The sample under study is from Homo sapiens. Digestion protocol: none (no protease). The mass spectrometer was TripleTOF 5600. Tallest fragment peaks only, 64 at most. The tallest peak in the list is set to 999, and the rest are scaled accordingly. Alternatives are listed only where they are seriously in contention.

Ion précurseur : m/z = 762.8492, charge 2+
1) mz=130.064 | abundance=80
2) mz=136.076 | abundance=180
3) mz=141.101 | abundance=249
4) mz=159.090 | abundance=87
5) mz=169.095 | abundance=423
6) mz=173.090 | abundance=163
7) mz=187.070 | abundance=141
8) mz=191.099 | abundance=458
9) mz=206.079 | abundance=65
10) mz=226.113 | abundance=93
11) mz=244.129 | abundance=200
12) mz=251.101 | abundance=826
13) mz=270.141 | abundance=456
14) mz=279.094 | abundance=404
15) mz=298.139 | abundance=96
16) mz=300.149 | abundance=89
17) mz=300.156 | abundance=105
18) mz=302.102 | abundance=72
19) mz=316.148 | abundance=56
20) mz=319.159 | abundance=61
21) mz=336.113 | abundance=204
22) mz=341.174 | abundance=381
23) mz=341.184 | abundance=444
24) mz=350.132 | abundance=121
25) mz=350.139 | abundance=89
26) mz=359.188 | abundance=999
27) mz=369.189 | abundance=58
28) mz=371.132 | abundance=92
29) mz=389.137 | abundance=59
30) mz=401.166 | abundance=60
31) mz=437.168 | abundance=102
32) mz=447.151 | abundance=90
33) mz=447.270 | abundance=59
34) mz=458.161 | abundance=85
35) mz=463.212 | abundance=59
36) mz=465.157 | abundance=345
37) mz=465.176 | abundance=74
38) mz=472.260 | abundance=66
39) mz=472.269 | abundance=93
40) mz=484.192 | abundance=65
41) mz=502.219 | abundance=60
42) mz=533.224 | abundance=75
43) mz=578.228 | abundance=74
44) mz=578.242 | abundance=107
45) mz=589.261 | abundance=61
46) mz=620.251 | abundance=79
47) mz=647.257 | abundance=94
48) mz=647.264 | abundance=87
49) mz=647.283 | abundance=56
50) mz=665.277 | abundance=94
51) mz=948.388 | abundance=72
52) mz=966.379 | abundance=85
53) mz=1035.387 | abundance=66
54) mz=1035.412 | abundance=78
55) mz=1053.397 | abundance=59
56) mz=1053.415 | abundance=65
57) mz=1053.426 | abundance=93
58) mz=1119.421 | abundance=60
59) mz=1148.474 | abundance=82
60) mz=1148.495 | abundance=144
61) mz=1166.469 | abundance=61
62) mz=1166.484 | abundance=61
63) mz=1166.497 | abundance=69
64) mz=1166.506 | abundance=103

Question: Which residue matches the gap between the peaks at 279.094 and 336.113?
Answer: The spacing of 57.019 matches glycine (G), whose residue mass is 57.021.

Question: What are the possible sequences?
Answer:
- DYGELSDWSLPATA [0.99]

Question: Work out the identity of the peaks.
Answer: 136.076 is Imm-Y, 141.101 is internal PA-28, 159.090 is Imm-W, 169.095 is internal PA, 173.090 is y_2-18, 187.070 is internal GE, 191.099 is y_2, 244.129 is y_3-18, 251.101 is a_2, 270.141 is internal PAT, 279.094 is b_2, 298.139 is internal LSD-18, 316.148 is internal LSD, 336.113 is b_3, 341.184 is y_4-18, 350.132 is internal YGE, 359.188 is y_4, 447.151 is b_4-18, 463.212 is internal YGEL, 465.157 is b_4, 472.269 is y_5, 578.242 is b_5, 647.264 is b_6-18, 665.277 is b_6, 948.388 is b_8-18, 966.379 is b_8, 1035.412 is b_9-18, 1053.415 is b_9, 1148.495 is b_10-18, 1166.497 is b_10